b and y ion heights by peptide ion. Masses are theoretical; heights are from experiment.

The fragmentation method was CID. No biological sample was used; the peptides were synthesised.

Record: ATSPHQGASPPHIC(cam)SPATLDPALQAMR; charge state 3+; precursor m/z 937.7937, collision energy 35
```text
	306.1594 1 y(2)
	340.1616 1 b(7)^2
	345.1918 1 y(6)^2
	357.1768 2 b(4)
	377.1966 4 y(3)
	419.1961 1 b(9)^2
	451.2317 2 y(8)^2
	494.2358 6 b(5)
	505.2551 4 y(4)
	558.2975 2 y(10)^2
	584.7783 17 b(12)^2
	618.3392 5 y(5)
	622.2944 14 b(6)
	641.3204 12 b(13)^2
	642.3425 12 y(12)^2
	679.3158 4 b(7)
	685.8585 3 y(13)^2
	689.3763 2 y(6)
	721.3357 15 b(14)^2
	750.3529 19 b(8)
	764.8517 21 b(15)^2
	765.8738 9 y(14)^2
	786.4291 100 y(7)
	813.3781 5 b(16)^2
	822.4158 13 y(15)^2
	837.3849 25 b(9)
	848.8967 21 b(17)^2
	890.9453 15 y(16)^2
	899.4205 10 b(18)^2
	901.4560 24 y(8)
	987.9980 53 y(18)^2
	1013.4760 85 b(20)^2
	1014.5401 43 y(9)
	1031.4905 18 b(11)
	1031.5140 18 y(19)^2
	1062.0023 2 b(21)^2
	1067.0326 9 y(20)^2
	1095.5433 46 y(21)^2
	1097.5209 8 b(22)^2
	1115.5878 10 y(10)
	1159.5726 9 y(22)^2
	1168.5494 11 b(12)
	1186.6249 4 y(11)
	1253.6108 2 b(25)^2
	1276.6284 9 y(24)^2
	1281.6334 3 b(13)
	1283.6776 41 y(12)
	1320.1445 7 y(25)^2
	1370.6683 11 y(26)^2
	1370.7097 11 y(13)
	1441.6641 2 b(14)
	1528.6962 3 b(15)
	1530.7404 17 y(14)
	1625.7489 1 b(16)
	1643.8243 5 y(15)
	1780.8833 1 y(16)
	1877.9360 1 y(17)
	1974.9888 1 y(18)
```

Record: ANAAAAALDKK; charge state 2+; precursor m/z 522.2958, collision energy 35
```text
	147.1128 1 y(1)
	186.0873 24 b(2)
	257.1244 51 b(3)
	275.2078 52 y(2)
	323.2001 1 y(6)^2
	328.1616 17 b(4)
	358.7187 3 y(7)^2
	390.2347 12 y(3)
	394.2372 6 y(8)^2
	399.1987 13 b(5)
	429.7558 43 y(9)^2
	449.2431 1 b(10)^2
	470.2358 11 b(6)
	486.7773 31 y(10)^2
	503.3188 19 y(4)
	541.2729 7 b(7)
	574.3559 40 y(5)
	645.3930 73 y(6)
	654.3569 11 b(8)
	716.4301 100 y(7)
	769.3839 50 b(9)
	787.4672 71 y(8)
	858.5043 40 y(9)
	897.4789 6 b(10)
	972.5472 1 y(10)
```

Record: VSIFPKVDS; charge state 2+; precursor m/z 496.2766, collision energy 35
```text
	187.1077 19 b(2)
	221.0768 5 y(2)
	273.1501 1 y(5)^2
	300.1918 12 b(3)
	320.1452 1 y(3)
	346.6843 2 y(6)^2
	386.2418 1 b(7)^2
	403.2263 42 y(7)^2
	443.7553 17 b(8)^2
	447.2602 30 b(4)
	448.2402 8 y(4)
	545.2930 100 y(5)
	672.4079 1 b(6)
	692.3614 98 y(6)
	771.4763 13 b(7)
	805.4454 66 y(7)
	886.5033 17 b(8)
	892.4775 13 y(8)
```

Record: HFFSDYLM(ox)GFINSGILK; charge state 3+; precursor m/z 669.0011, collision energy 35
```text
	259.1708 3 y(5)^2
	260.1212 9 b(4)^2
	260.1969 9 y(2)
	285.1346 3 b(2)
	316.1923 3 y(6)^2
	372.7343 3 y(7)^2
	373.2809 9 y(3)
	399.1663 10 b(6)^2
	430.3024 6 y(4)
	432.2030 5 b(3)
	446.2686 6 y(8)^2
	455.7083 20 b(7)^2
	474.7793 19 y(9)^2
	517.3344 11 y(5)
	519.2350 9 b(4)
	529.2260 53 b(8)^2
	548.2970 53 y(10)^2
	557.7368 20 b(9)^2
	631.2710 100 b(10)^2
	631.3774 100 y(6)
	634.2620 23 b(5)
	686.3707 5 y(12)^2
	687.8130 17 b(11)^2
	743.8842 3 y(13)^2
	744.4614 51 y(7)
	787.4001 1 y(14)^2
	788.3505 8 b(13)^2
	797.3253 21 b(6)
	816.8612 11 b(14)^2
	860.9344 9 y(15)^2
	873.4033 28 b(15)^2
	891.5298 9 y(8)
	910.4094 45 b(7)
	929.9453 13 b(16)^2
	934.4686 4 y(16)^2
	948.5513 42 y(9)
	1057.4448 14 b(8)
	1095.5867 16 y(10)
	1114.4662 12 b(9)
	1208.6708 3 y(11)
	1261.5347 5 b(10)
	1374.6188 1 b(11)
```

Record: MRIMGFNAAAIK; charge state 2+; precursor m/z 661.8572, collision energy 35
```text
	260.1969 15 y(2)
	288.1489 8 b(2)
	294.1792 2 y(6)^2
	331.2340 9 y(3)
	367.7134 1 y(7)^2
	368.6853 3 b(6)^2
	396.2242 2 y(8)^2
	401.2329 4 b(3)
	402.2711 11 y(4)
	425.7068 1 b(7)^2
	461.2253 16 b(8)^2
	473.3082 12 y(5)
	496.7439 17 b(9)^2
	518.2864 12 y(10)^2
	532.2625 23 b(10)^2
	532.2734 23 b(4)
	587.3511 10 y(6)
	588.8044 11 b(11)^2
	589.2949 5 b(5)
	596.3370 3 y(11)^2
	734.4196 4 y(7)
	736.3633 8 b(6)
	791.4410 12 y(8)
	850.4062 9 b(7)
	921.4434 14 b(8)
	922.4815 20 y(9)
	992.4805 29 b(9)
	1035.5656 26 y(10)
	1063.5176 100 b(10)
	1176.6017 70 b(11)
```